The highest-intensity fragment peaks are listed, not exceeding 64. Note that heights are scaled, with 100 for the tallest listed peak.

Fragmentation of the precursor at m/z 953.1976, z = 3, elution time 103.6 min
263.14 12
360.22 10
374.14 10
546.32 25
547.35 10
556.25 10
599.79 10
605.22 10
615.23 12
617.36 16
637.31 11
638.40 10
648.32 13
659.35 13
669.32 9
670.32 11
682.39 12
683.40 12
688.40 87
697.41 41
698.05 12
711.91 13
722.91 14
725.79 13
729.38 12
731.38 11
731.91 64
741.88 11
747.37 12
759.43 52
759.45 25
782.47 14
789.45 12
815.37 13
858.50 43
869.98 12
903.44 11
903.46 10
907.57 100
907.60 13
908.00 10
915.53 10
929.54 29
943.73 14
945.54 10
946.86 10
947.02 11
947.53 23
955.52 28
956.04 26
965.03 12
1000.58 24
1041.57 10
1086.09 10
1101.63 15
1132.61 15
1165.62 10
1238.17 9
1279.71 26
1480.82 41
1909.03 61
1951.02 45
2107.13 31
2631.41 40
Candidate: RILPTAVGVPM(+15.99)ELSLYTAAVAAASVNVK
Reliability: very strong, 99%
Chemical formula: C128H217N33O38S
Bonds covered: 15 of 27
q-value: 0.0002
Order taken from the database: R1-L3, P4-V7, G8-V9, P10-E12, L15-Y16, S24-V25, N26-K28
Interpreted peaks: 360.22: y3 | 546.32: y5 | 617.36: y6 | 688.40: y7 | 759.43: y8 | 858.50: y9 | 929.54: y10 | 1000.58: y11 | 1101.63: y12 | 789.45: y16 2+ | 1951.02: y19 | 2107.13: y21 | 1238.17: y25 2+ | 907.57: b9 | 697.41: b13 2+ | 1480.82: b14 | 965.03: b18 2+ | 731.91: b14-H2O 2+ | 869.98: b16-H2O 2+ | 956.04: b18-H2O 2+ | 1041.57: b20-NH3 2+ | 947.53: precursor-NH3 3+ | 374.14: int(PM(+15.99)E)

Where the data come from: Digestion protease: trypsin. Data were collected on timsTOF Pro.